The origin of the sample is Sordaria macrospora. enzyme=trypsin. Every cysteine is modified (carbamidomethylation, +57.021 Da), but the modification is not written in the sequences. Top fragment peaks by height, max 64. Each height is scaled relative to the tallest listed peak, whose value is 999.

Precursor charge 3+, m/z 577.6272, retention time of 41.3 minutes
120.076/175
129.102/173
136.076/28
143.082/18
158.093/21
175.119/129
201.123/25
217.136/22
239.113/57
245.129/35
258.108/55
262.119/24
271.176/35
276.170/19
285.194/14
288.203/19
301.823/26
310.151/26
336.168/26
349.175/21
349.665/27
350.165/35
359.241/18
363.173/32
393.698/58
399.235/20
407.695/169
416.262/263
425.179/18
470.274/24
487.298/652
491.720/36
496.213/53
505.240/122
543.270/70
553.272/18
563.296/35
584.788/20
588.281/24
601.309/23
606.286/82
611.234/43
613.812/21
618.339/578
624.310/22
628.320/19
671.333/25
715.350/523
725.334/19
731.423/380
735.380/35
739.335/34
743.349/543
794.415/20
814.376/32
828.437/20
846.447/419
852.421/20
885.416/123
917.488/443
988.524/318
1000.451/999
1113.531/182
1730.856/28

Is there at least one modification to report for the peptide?
No.

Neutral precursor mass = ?
The m/z less the proton mass (1.00728), all multiplied by 3, is 1729.860 Da.

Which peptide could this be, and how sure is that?
GGFKDTHAADLMAGALR
Confidence: 0.99

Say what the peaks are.
- 175.119: y1
- 288.203: y2
- 359.241: y3
- 416.262: y4
- 487.298: y5
- 618.339: y6
- 731.423: y7
- 846.447: y8
- 917.488: y9
- 988.524: y10
- 563.296: y11(2+)
- 671.333: y13(2+)
- 735.380: y14(2+)
- 262.119: b3
- 505.240: b5
- 606.286: b6
- 743.349: b7
- 814.376: b8
- 407.695: b8(2+)
- 885.416: b9
- 1000.451: b10
- 1113.531: b11
- 158.093: y1-17
- 271.176: y2-17
- 399.235: y4-17
- 470.274: y5-17
- 601.309: y6-17
- 828.437: y8-18
- 588.281: b6-18
- 725.334: b7-18
- 363.173: b7-18(2+)
- 491.720: b10-18(2+)
- 715.350: a7
- 1730.856: prec
- 143.082: int AA
- 239.113: int TH
- 258.108: int AAD
- 276.170: int FK
- 310.151: int THA
- 425.179: int DTHA

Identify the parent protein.
acetyl-CoA C-acyltransferase (SMACR_03432, A0A8S8ZM99), residues 50 to 66.

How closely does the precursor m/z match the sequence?
The theoretical m/z is 577.6263, which gives an error of +1.6 ppm.